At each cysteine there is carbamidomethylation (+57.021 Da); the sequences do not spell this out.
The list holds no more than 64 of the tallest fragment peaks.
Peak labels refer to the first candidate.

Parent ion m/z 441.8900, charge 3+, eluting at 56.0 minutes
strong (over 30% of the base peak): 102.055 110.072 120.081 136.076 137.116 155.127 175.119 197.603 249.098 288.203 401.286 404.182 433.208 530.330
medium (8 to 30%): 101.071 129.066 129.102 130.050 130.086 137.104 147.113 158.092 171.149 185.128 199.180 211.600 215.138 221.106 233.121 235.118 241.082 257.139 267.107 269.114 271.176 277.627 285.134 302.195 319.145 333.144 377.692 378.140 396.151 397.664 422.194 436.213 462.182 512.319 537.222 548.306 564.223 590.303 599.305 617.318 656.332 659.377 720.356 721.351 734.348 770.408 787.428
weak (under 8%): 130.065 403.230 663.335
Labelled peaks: [(101.071, "imm Q"), (102.055, "imm E"), (110.072, "imm H"), (120.081, "imm F"), (158.092, "y(1)-17"), (175.119, "y(1)"), (211.600, "b(3)^2"), (257.139, "a(2)"), (269.114, "b(4)^2"), (271.176, "y(2)-17"), (285.134, "b(2)"), (288.203, "y(2)"), (333.144, "b(5)^2"), (397.664, "b(6)^2"), (401.286, "y(3)"), (404.182, "b(3)-18"), (422.194, "b(3)"), (436.213, "precursor-17^3"), (462.182, "b(7)^2"), (512.319, "y(4)-18"), (530.330, "y(4)"), (537.222, "b(4)"), (659.377, "y(5)"), (770.408, "y(6)-17"), (787.428, "y(6)")]
Leading candidate: HFHN[Deamidated]QEELLR (90%)
Mods: deamidation on N4; Calculated mass: 1322.6367 Da; Precursor mass error: +8.6 ppm; Backbone bonds with an ion: 8 of 9; Observed mass: 1322.648 Da; Residues the ladder does not order: H1-F2

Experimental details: Species sampled: Homo sapiens. Experimental condition: material: prostate tissue, FFPE radical prostatectomy; method: Super-SILAC spike-in standard, Q Exactive; extract: whole cell protein extract, FASP digest, SAX fractionation. Ion dissociation was performed by HCD.